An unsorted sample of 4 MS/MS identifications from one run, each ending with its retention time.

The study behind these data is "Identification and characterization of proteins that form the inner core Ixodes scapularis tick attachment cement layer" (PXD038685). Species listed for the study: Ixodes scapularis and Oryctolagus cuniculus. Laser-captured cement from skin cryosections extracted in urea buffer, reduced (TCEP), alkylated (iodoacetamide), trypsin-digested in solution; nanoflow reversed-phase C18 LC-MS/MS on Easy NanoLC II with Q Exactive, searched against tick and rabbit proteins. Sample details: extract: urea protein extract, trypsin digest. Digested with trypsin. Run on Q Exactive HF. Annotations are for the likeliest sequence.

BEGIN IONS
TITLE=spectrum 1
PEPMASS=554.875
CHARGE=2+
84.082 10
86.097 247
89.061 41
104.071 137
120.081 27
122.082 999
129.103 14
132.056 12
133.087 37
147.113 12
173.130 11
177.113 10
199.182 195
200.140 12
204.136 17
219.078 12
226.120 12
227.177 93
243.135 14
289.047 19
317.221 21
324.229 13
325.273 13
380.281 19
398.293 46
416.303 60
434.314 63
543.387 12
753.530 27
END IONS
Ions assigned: 84.082 (imm(K-NH3)), 86.097 (imm(L/I)), 129.103 (y1-H2O), 147.113 (y1), 199.182 (a2), 204.136 (y2), 227.177 (b2), 317.221 (y3), 324.229 (PIL internal), 543.387 (y5), 753.530 (y7)
Matches:
1. LLEPILLLGK - 99%
RT: 117.4 min

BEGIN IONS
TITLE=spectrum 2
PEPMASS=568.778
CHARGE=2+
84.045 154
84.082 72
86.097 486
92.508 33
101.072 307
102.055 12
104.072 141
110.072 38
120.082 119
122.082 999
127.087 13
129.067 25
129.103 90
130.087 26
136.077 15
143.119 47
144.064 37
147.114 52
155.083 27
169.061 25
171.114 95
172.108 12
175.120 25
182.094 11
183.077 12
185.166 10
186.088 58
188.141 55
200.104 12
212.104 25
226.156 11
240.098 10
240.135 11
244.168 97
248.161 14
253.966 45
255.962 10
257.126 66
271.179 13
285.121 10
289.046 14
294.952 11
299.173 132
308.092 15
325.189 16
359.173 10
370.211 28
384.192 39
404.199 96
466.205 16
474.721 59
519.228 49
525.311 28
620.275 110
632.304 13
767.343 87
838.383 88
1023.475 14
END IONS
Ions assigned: 84.045 (imm(Q-NH3)), 84.082 (imm(K-NH3)), 86.097 (imm(L/I)), 101.072 (imm(Q)), 120.082 (imm(F)), 129.103 (y1-H2O), 130.087 (y1-NH3), 143.119 (a2), 147.114 (y1), 171.114 (b2), 226.156 (y2-H2O), 244.168 (y2), 257.126 (GQA internal), 271.179 (a3), 299.173 (b3), 370.211 (b4), 404.199 (y3), 474.721 (y8-H2O++), 519.228 (y4), 620.275 (y5), 767.343 (y6), 838.383 (y7)
Matches:
1. LGQAFTDC(+57.02)PK - 99%
RT: 55.8 min

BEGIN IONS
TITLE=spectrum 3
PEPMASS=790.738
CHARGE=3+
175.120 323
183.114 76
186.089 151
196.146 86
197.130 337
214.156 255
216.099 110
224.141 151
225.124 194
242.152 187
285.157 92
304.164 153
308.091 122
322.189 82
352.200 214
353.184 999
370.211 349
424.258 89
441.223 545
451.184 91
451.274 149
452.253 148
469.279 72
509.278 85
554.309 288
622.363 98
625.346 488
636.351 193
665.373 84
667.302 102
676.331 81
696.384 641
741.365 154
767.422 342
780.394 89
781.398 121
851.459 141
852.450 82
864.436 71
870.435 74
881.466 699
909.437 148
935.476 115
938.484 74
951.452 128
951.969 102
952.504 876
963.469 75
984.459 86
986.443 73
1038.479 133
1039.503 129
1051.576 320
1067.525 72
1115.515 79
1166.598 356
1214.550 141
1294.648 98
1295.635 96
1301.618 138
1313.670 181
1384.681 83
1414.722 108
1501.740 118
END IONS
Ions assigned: 175.120 (y1), 186.089 (GQ internal), 214.156 (a2), 216.099 (QS internal), 224.141 (b2-H2O), 225.124 (b2-NH3), 242.152 (b2), 285.157 (QVG internal), 304.164 (y2), 322.189 (AIH internal), 352.200 (b3-H2O), 353.184 (b3-NH3), 370.211 (b3), 441.223 (y3), 451.184 (STFD internal), 451.274 (b4-H2O), 452.253 (b4-NH3), 469.279 (b4), 509.278 (b5-NH3), 554.309 (y4), 625.346 (y5), 636.351 (b6-H2O), 696.384 (y6), 767.422 (y7), 864.436 (y8-NH3), 881.466 (y8), 935.476 (y9-NH3), 938.484 (b9-H2O), 952.504 (y9), 1051.576 (y10), 1166.598 (y11), 1301.618 (b12-H2O), 1313.670 (y12), 1414.722 (y13), 1501.740 (y14)
Matches:
1. QLQVGQSQSTFDVANAAAIHER - 99%
RT: 75.4 min

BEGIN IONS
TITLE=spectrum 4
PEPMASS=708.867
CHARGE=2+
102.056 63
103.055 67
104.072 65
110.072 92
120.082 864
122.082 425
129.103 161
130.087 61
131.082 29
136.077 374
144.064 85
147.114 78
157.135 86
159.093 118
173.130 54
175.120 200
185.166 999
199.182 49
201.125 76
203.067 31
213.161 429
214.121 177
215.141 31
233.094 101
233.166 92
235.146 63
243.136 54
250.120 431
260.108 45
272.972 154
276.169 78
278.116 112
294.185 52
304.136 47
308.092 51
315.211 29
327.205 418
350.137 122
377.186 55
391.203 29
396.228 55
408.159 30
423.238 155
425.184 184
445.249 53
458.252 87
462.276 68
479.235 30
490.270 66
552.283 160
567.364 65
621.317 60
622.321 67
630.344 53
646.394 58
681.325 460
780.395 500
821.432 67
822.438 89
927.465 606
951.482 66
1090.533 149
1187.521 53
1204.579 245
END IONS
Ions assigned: 102.056 (imm(E)), 120.082 (imm(F)), 136.077 (imm(Y)), 175.120 (y1), 185.166 (a2), 213.161 (b2), 214.121 (VN internal), 250.120 (NY-CO internal), 276.169 (y2), 278.116 (NY internal), 327.205 (b3), 377.186 (VNY internal), 423.238 (y3), 425.184 (NYF internal), 462.276 (a4), 490.270 (b4), 552.283 (y4), 681.325 (y5), 780.395 (y6), 927.465 (y7), 1090.533 (y8), 1204.579 (y9)
Matches:
1. LVNYFVEEFTR - 99%
RT: 108.6 min